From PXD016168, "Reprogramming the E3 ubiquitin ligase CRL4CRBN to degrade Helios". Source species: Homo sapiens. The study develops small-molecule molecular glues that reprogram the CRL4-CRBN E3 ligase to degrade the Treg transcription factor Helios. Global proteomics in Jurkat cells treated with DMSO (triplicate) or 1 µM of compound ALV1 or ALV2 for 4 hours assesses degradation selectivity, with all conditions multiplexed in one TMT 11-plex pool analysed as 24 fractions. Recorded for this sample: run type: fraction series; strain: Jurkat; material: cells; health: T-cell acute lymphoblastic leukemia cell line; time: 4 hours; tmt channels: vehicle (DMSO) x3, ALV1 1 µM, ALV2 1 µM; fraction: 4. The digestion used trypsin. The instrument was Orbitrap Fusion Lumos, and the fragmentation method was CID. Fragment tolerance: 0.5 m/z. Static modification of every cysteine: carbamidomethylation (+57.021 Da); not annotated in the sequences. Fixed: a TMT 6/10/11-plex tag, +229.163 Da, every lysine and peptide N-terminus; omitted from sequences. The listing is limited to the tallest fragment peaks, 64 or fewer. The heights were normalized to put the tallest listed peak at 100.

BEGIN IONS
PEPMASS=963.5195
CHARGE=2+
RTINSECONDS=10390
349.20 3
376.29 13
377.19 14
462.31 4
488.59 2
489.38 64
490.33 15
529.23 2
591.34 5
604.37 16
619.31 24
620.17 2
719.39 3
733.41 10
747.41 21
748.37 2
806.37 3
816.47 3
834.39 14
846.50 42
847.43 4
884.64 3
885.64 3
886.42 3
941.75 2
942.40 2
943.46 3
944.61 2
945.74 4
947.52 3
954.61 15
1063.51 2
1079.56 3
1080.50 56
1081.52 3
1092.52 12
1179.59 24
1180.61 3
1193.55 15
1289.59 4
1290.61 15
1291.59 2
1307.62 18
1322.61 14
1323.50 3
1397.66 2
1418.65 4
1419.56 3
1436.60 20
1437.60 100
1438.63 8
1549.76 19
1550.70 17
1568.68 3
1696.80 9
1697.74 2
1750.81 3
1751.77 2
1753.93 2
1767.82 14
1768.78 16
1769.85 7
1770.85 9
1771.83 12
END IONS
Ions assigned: 376.29 -> y1, 489.38 -> y2, 604.37 -> y3, 733.41 -> y4, 846.50 -> y5, 1092.52 -> y7, 1179.59 -> y8, 1307.62 -> y9, 1436.60 -> y10, 1549.76 -> y11, 377.19 -> b1, 490.33 -> b2, 619.31 -> b3, 747.41 -> b4, 834.39 -> b5, 1080.50 -> b7, 1193.55 -> b8, 1322.61 -> b9, 1437.60 -> b10, 943.46 -> y6-H2O, 1289.59 -> y9-H2O, 1290.61 -> y9-NH3, 1418.65 -> y10-H2O, 816.47 -> b5-H2O, 947.52 -> b6-H2O, 1063.51 -> b7-NH3, 349.20 -> a1, 462.31 -> a2, 591.34 -> a3, 719.39 -> a4, 806.37 -> a5, 954.61 -> precursor-H2O++, 620.17 -> b3 iso1, 748.37 -> b4 iso1, 847.43 -> y5 iso1, 944.61 -> y6-H2O iso1, 1081.52 -> b7 iso1, 1180.61 -> y8 iso1, 1291.59 -> y9-NH3 iso1, 1323.50 -> b9 iso1, 1438.63 -> b10 iso1
Matches:
1. FLEQSMDIEDLK	confident, 99%
Modifications: only the fixed ones
Chemical formula: C80[13C]8H142N16[15N]2O27S
Explained intensity: 83%
Neutral mass: 1925.024 Da
Order taken from the database: M6-D7